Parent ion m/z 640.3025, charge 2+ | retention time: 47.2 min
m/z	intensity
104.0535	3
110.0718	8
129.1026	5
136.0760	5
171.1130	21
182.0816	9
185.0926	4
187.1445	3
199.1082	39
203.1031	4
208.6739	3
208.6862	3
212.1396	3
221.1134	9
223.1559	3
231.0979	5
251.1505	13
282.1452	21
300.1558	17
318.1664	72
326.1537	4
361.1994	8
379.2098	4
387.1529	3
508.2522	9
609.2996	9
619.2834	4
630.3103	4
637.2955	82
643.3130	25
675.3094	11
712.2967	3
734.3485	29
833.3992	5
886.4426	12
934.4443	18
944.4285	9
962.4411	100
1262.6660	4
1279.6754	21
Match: HLQEEPPMPTT (confident)
Modifications: none
Mass error: -0.8 ppm
Share of listed intensity explained: 80%
Bonds covered: 7 of 10
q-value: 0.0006
Protein's organism: Homo sapiens
Residues the ladder does not order: H1-L2, P7-M8
Fragment matches:
104.0535	3	imm(M)
110.0718	8	imm(H)
129.1026	5	?
136.0760	5	?
171.1130	21	internal-PT-CO
182.0816	9	?
185.0926	4	?
187.1445	3	?
199.1082	39	internal-PT
203.1031	4	y2-H2O
208.6739	3	?
208.6862	3	?
212.1396	3	?
221.1134	9	y2
223.1559	3	a2
231.0979	5	?
251.1505	13	b2
282.1452	21	?
300.1558	17	y3-H2O
318.1664	72	y3
326.1537	4	internal-PPM
361.1994	8	b3-H2O
379.2098	4	b3
387.1529	3	internal-QEE
508.2522	9	b4
609.2996	9	a5
619.2834	4	b5-H2O
630.3103	4	?
637.2955	82	b5
643.3130	25	y6
675.3094	11	?
712.2967	3	?
734.3485	29	b6
833.3992	5	?
886.4426	12	?
934.4443	18	a8
944.4285	9	b8-H2O
962.4411	100	b8
1262.6660	4	?
1279.6754	21	?

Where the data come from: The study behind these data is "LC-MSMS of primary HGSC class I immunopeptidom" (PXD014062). Species sampled: Homo sapiens. Tumor homogenized in CHAPS lysis buffer; MHC class I peptides immunoprecipitated with W6/32 antibody beads, dried; nano-LC C18 56-min gradient on Q Exactive HF, data-dependent top-20 MS/MS. Which protease was used? None; the peptides were measured undigested. Instrument | Q Exactive HF.